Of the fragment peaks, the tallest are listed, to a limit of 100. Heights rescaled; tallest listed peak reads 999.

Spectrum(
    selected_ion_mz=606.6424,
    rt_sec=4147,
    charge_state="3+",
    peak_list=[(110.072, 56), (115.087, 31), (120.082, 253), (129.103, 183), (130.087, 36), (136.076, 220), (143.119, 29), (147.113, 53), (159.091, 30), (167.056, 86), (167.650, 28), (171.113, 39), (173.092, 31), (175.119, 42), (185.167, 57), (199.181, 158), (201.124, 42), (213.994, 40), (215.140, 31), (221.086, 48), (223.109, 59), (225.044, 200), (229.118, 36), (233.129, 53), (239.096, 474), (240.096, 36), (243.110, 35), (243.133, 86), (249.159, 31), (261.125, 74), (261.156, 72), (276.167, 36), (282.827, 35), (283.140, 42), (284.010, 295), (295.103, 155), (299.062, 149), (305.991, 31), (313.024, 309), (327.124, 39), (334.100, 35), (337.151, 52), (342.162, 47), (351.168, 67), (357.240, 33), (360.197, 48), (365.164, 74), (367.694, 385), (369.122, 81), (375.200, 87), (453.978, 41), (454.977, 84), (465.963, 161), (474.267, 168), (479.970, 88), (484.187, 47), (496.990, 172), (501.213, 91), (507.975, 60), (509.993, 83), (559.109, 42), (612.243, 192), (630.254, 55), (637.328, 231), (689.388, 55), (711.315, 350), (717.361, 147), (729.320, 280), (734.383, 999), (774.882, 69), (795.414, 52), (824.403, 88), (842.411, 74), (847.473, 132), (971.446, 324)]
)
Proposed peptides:
1. EPQM[Oxidation]QVLELPYVNNK - near certain
Modifications: oxidation on M4
Formula: C80H128N20O26S
Precursor mass error: +1.3 ppm
Bonds covered: 10 of 14
Protein: Serpin B11 (SERPINB11, Q96P15)
Protein positions: 228-242
Precursor neutral mass: 1816.905 Da
Order taken from the database: E1-Q5
Peak assignments:
129.103	y1-H2O
130.087	y1-NH3
136.076	imm. Y
147.113	y1
215.140	internal LE-CO
233.129	internal PY-CO
243.133	internal LE
261.125	internal PY
261.156	y2
337.151	b3-H2O
367.694	y6(2+)
375.200	y3
474.267	y4
484.187	b4-H2O
501.213	internal PQM[Oxidation]Q
612.243	b5-H2O
630.254	b5
637.328	y5
711.315	b6-H2O
717.361	y6-NH3
729.320	b6
734.383	y6
824.403	b7-H2O
842.411	b7
847.473	y7
971.446	b8

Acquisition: The sample originates from Homo sapiens. Proteolytic enzyme: trypsin. Fragment ions were generated by HCD.